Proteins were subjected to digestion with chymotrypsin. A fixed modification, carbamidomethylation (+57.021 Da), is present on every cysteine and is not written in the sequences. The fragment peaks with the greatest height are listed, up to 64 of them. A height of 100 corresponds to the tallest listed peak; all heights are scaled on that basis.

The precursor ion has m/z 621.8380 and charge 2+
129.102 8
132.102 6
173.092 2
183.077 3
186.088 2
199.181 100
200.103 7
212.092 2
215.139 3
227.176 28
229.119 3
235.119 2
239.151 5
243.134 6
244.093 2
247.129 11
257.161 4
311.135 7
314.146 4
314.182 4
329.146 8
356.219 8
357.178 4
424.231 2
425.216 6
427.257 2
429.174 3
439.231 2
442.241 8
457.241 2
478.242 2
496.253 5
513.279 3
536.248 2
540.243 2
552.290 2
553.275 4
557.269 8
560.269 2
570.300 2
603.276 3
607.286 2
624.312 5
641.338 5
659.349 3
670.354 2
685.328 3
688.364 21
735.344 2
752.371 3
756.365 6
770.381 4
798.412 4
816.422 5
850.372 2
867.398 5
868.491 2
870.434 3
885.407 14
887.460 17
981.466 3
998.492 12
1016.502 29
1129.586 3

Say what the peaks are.
132.10 [y1 +L] | 247.13 [y2 +D] | 560.27 [y6] | 688.36 [y7 +K] | 816.42 [y8 +Q] | 887.46 [y9 +A] | 1016.50 [y10 +E] | 1129.59 [y11 +I] | 227.18 [b2 +LI] | 356.22 [b3 +E] | 427.26 [b4 +A] | 868.49 [b9] | 229.12 [y2-H2O] | 357.18 [y3-H2O] | 670.35 [y7-H2O] | 798.41 [y8-H2O] | 870.43 [y9-NH3] | 998.49 [y10-H2O] | 199.18 [a2] | 186.09 [GGA internal] | 200.10 [AQ internal] | 215.14 [IE-CO internal] | 243.13 [IE internal] | 244.09 [QD internal] | 257.16 [QK internal] | 311.14 [EAQ-H2O internal] | 314.15 [GGAQ internal] | 314.18 [QKG internal] | 329.15 [EAQ internal] | 457.24 [EAQK internal]

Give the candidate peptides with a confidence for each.
1) LIEAQKGGAQDL	high, 99%

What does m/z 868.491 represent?
The signal at m/z 868.491 is annotated b9: the first 9 residues (LIEAQKGGA), charge 1+.